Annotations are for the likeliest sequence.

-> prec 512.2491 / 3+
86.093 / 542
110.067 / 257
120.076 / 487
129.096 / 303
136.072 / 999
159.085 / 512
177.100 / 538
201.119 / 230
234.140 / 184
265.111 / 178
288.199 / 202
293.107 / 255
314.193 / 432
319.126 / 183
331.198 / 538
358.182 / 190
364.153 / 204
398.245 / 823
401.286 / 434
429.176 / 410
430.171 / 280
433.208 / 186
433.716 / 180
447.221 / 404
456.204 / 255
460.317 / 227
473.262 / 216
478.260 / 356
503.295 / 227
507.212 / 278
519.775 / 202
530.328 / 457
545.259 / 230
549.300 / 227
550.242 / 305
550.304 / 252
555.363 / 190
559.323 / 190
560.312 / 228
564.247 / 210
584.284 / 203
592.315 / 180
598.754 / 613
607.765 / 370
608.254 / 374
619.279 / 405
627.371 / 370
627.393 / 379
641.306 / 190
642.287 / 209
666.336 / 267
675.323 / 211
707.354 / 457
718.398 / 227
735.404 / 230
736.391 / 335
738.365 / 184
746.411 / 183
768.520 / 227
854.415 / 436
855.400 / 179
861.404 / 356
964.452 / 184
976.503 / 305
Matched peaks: 398.245 y4, 592.315 y6 +GH, 707.354 y7 +D, 854.415 y8 +F, 519.775 y10++ +AL, 584.284 y11++ +E, 177.100 a2
Possible identities:
1. GFYEALFDGHPPGK [0.90]
Mods: none; Calculated mass: 1533.7252 Da; Explained intensity: 14%; Backbone bonds with an ion: 6 of 13; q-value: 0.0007; Source protein: Isoform 2 of Elongation factor 1-delta (EEF1D, P29692-2); Species: Homo sapiens; Order taken from the database: G1-Y3, A5-L6, G9-H10, P11-K14

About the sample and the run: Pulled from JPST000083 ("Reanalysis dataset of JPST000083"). Biological source: Homo sapiens. Conditions of this sample: strain: 414C2 induced pluripotent stem cell line; material: cells. The peptides come from proteins digested with trypsin. Which instrument? TripleTOF 5600.